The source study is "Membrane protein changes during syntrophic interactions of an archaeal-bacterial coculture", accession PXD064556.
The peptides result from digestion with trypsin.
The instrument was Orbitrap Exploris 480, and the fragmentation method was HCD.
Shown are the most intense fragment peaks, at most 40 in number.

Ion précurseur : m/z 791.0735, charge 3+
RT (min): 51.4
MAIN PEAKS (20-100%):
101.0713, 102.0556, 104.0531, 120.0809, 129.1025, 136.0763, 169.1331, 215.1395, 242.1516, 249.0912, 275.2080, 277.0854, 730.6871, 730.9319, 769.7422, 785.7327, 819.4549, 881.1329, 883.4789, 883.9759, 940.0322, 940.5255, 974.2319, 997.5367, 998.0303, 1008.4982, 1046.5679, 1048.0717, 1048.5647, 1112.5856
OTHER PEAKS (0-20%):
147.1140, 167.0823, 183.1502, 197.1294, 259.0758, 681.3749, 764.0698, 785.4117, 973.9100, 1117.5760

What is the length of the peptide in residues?
It contains 19 residues.

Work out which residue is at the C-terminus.
It is lysine (K).

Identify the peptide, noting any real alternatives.
* M[Oxidation]ETDLQYLIDRIMEISEKK, 0.99

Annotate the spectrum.
101.0713 imm. Q, 102.0556 imm. E, 104.0531 imm. M, 129.1025 y1-18, 136.0763 imm. Y, 147.1140 y1, 249.0912 a2, 259.0758 b2-18, 275.2080 y2, 277.0854 b2, 681.3749 y11^2, 769.7422 prec-64^3, 819.4549 y13^2, 883.4789 y14^2, 883.9759 y14^2 13C, 940.0322 y15^2, 940.5255 y15^2 13C, 997.5367 y16^2, 998.0303 y16^2 13C, 1048.0717 y17^2, 1048.5647 y17^2 13C, 1112.5856 y18^2

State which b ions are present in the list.
b2.

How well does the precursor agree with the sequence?
With a calculated m/z of 791.0676, the error comes to +7.4 ppm.

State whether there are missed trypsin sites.
The number of missed sites is 2: after R11 and K18.

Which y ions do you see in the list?
y1, y2, y11, y13, y14, y15, y16, y17 and y18.